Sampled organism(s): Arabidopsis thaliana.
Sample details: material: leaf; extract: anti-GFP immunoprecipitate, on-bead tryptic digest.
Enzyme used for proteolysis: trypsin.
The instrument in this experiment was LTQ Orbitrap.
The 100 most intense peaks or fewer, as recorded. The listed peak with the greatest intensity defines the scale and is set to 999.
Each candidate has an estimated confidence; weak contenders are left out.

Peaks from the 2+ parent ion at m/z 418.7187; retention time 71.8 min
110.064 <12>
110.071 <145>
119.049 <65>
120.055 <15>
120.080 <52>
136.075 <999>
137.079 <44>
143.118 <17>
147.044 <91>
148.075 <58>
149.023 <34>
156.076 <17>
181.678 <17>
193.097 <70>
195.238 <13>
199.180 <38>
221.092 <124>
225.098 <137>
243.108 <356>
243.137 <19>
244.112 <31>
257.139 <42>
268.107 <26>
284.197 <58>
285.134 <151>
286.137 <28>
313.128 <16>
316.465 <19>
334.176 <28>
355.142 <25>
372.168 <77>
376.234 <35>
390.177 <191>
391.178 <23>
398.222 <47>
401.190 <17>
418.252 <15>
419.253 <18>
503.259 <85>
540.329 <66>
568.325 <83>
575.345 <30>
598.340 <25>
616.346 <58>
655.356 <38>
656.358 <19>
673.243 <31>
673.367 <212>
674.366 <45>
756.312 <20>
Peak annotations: 243.108 [y2 +HS]; 390.177 [y3 +F]; 503.259 [y4 +I]; 616.346 [y5 +L]; 673.367 [y6 +G]; 221.092 [b2 +YG]; 334.176 [b3 +L]; 225.098 [y2-H2O]; 372.168 [y3-H2O]; 598.340 [y5-H2O]; 655.356 [y6-H2O]; 193.097 [a2]; 257.139 [int. FH-CO]; 284.197 [int. GLI]; 285.134 [int. FH]; 398.222 [int. IFH]; 110.071 [imm H]; 120.080 [imm F]; 136.075 [imm Y]; 137.079 [imm Y isotope]; 244.112 [y2 isotope]; 286.137 [int. FH isotope]; 391.178 [y3 isotope]; 656.358 [y6-H2O isotope]; 674.366 [y6 isotope]
Best hit: YGLIFHS
Certainty: 0.99
PTMs: none; Formula: C41H57N9O10; Precursor mass error: +0.0 ppm; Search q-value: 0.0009; Observed mass: 835.423 Da